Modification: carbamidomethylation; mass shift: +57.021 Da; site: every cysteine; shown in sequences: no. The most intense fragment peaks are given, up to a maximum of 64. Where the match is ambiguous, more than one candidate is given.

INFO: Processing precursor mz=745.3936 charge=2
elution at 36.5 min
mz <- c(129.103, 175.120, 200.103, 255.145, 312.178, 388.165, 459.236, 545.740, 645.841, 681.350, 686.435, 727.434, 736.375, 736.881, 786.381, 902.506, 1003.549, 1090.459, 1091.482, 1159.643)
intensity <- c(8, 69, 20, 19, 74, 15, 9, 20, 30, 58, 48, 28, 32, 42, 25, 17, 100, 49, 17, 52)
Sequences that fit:
  AGAMGVTTDGRPTKK: confident
Molecular formula: C61H108N20O21S | Theoretical neutral mass: 1488.7719 Da | Precursor mass error: +0.5 ppm | Share of listed intensity explained: 50% | Cleavages seen: 6 of 14 | Species: Pseudomonas putida
Peaks accounted for: 129.103 -> y1-H2O, 200.103 -> b3, 388.165 -> b5, 645.841 -> y12²⁺, 686.435 -> y6, 736.375 -> precursor-H2O²⁺, 736.881 -> precursor-NH3²⁺, 902.506 -> y8, 1003.549 -> y9, 1159.643 -> y11

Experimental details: The origin of the sample is Pseudomonas putida KT2440. Sample details: strain: PaW85 (KT2440 isogenic); material: whole cells; genotype: wild type; medium: M9 glucose + casamino acids; time: mid-log phase. The protease used was trypsin. The data come from LTQ Orbitrap XL.